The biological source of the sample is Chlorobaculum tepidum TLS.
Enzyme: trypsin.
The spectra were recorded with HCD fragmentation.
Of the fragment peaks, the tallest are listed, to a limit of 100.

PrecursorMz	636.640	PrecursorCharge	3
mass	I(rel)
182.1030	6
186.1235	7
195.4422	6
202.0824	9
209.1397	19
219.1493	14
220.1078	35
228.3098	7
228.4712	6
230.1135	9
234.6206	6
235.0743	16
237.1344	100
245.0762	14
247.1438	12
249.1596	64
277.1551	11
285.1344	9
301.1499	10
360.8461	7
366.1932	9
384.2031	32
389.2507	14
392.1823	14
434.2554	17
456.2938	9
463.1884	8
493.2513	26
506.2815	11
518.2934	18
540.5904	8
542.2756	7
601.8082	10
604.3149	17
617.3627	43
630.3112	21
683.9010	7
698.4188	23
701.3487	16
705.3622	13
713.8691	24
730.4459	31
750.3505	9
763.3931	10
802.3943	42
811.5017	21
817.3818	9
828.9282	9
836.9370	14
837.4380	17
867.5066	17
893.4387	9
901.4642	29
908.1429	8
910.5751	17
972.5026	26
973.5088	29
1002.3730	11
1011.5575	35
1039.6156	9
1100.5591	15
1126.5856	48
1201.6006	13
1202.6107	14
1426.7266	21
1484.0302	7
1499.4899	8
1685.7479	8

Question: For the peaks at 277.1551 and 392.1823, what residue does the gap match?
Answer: The residue matching the gap of 115.0272 is aspartate (D), residue mass 115.0269.

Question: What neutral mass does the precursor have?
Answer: Computed: 1906.898 Da. Method: (m/z − 1.00728) × 3.

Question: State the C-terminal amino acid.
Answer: Arginine [R].

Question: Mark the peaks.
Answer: 493.2513 (y5), 630.3112 (y6 +H), 701.3487 (y7 +A), 802.3943 (y8 +T), 901.4642 (y9 +V), 972.5026 (y10 +A), 1100.5591 (y11 +Q), 1201.6006 (y12 +T), 277.1551 (b2 +YL), 392.1823 (b3 +D), 542.2756 (y11-NH3^2), 750.3505 (y14-NH3^2), 249.1596 (a2), 301.1499 (internal TQA), 973.5088 (y10 M+1), 1202.6107 (y12 M+1)

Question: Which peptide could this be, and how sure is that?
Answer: YLDEWTQAVTAHGGFGR, probability 99%